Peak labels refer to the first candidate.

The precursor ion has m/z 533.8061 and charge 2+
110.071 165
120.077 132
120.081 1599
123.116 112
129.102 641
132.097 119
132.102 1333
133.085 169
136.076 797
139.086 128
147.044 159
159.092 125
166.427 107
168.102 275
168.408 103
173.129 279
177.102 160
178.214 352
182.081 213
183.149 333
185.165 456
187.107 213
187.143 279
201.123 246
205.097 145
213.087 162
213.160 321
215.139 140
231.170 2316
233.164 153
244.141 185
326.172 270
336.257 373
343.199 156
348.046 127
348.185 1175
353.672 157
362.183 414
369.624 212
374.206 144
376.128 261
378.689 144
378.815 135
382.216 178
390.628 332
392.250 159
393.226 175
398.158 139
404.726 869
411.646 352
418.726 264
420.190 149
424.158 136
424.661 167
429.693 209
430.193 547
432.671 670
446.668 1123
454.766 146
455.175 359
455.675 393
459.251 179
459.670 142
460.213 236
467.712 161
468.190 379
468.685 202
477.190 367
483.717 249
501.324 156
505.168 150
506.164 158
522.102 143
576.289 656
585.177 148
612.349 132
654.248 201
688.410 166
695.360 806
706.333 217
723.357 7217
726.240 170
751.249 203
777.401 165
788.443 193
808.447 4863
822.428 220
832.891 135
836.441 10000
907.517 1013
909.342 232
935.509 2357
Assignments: 836.441 (b7), 723.357 (b6), 808.447 (a7), 935.509 (b8), 231.170 (y2), 120.081 (imm. F), 132.102 (y1), 907.517 (a8), 695.360 (a6), 576.289 (b5), 362.183 (b6^2), 213.160 (y2-H2O), 418.726 (b7^2), 706.333 (b6-NH3), 244.141 (b2), 459.251 (b8-H2O^2), 177.102 (int FG-CO), 353.672 (b6-NH3^2), 205.097 (int FG)
Candidate: SRQFGFIVL
Conf.: near certain
Chemical formula: C51H79N13O12; Mass error: +0.5 ppm; Bond coverage: 5 of 8; Protein match: Small ribosomal subunit protein uS8 (RPS15A, P62244); Protein positions: 96-104; Protein's organism: Homo sapiens; Neutral mass: 1065.598 Da; Order taken from the database: S1-R2, Q3-G5

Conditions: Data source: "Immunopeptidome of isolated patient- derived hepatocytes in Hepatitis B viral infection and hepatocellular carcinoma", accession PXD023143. The sample was obtained from Homo sapiens. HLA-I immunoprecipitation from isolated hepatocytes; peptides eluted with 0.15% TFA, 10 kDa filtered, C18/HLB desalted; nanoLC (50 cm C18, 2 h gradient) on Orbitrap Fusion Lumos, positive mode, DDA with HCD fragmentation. Experimental condition: extract: HLA-I bound peptides (immunoprecipitation). The experiment did not involve protease digestion of the sample. Acquisition: HCD on Orbitrap Fusion Lumos.